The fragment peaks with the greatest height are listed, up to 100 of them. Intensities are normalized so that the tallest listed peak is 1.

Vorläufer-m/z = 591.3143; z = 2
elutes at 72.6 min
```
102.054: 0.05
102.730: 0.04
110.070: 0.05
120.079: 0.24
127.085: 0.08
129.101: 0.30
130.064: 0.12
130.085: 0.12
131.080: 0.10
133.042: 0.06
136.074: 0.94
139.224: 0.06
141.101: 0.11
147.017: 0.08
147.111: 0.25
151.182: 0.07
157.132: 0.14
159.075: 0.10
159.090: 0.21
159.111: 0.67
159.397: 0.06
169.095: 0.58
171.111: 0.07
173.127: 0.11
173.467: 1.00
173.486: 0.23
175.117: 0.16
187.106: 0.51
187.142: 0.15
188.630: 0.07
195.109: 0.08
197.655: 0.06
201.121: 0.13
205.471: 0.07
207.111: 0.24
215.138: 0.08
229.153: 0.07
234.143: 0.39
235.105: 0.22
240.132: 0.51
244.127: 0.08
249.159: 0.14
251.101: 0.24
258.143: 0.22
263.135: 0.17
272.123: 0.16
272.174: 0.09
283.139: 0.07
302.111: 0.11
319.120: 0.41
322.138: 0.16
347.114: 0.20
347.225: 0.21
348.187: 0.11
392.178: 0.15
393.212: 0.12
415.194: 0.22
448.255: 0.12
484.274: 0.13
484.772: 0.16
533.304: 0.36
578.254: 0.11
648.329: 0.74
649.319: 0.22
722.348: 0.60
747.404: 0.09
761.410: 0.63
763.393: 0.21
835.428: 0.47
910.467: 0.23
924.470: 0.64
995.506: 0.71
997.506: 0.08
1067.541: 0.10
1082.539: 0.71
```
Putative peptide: VSAYIDWISK
Confidence: 99%
Competing matches: n/a
Modified residues: none; Chemical formula: C56H84N12O16; Intensity explained: 60%; Bonds covered: 9 of 9; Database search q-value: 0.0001; Organism: Labeo rohita; Observed mass: 1180.614 Da
Labelled peaks:
  129.101 y1-H2O+
  130.085 y1-NH3+
  131.080 int(SA-CO)
  136.074 imm. Y
  147.111 y1+
  159.075 int(SA)
  159.090 imm. W
  159.111 a2+
  169.095 b2-H2O+
  173.127 int(IS-CO)
  187.106 b2+
  201.121 int(IS)
  207.111 int(AY-CO)
  234.143 y2+
  235.105 int(AY)
  240.132 b3-H2O+
  258.143 b3+
  302.111 int(DW)
  322.138 int(SAY)
  347.225 y3+
  348.187 int(AYI)
  392.178 int(YID)
  415.194 int(IDW)
  533.304 y4+
  578.254 int(YIDW)
  648.329 y5+
  649.319 b6+
  761.410 y6+
  924.470 y7+
  995.506 y8+
  1082.539 y9+

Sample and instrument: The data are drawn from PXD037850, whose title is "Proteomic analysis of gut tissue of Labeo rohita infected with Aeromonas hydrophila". The biological source of the sample is Labeo rohita. The protease used was trypsin. Acquisition details: instrument Orbitrap Fusion, fragmentation HCD.